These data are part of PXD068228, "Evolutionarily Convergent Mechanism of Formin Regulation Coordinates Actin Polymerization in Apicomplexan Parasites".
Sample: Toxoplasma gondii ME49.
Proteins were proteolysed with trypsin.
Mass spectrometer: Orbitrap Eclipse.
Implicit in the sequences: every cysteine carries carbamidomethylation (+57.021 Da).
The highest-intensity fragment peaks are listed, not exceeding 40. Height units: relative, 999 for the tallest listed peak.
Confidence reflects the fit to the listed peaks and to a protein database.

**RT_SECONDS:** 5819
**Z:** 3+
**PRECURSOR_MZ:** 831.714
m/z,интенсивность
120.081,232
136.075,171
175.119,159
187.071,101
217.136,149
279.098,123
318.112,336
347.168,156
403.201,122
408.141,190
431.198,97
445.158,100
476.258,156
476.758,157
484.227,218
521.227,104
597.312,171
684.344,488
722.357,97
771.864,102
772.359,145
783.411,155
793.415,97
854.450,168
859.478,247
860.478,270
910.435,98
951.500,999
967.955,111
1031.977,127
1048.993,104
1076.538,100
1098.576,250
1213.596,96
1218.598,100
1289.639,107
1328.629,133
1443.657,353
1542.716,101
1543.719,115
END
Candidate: ADMIEDYLVDDDFPAVSIHGDR, 99%
PTMs: none | Calculated mass: 2492.1166 Da | Cleavages seen: 16 of 21 | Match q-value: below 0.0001 | Order not shown by the fragments: A1-D2, E5-L8, G20-D21
Ions assigned:
  951.50 y_9
  684.34 y_6
  1443.66 y_13
  318.11 b_3
  1098.58 y_10
  120.08 immonium F
  484.23 y_4
  408.14 internal-EDY
  597.31 y_5
  136.08 immonium Y
  854.45 y_8
  175.12 y_1
  476.76 y_9^2 iso1
  347.17 y_3
  476.26 y_9^2
  783.41 y_7
  772.36 y_14^2 iso1
  1328.63 y_12
  1031.98 y_18^2
  279.10 internal-DY
  403.20 a_4
  1543.72 y_14 iso1
  521.23 internal-IEDY
  771.86 y_14^2
  1542.72 y_14
  187.07 b_2
  445.16 internal-VDDD
  431.20 b_4
  1213.60 y_11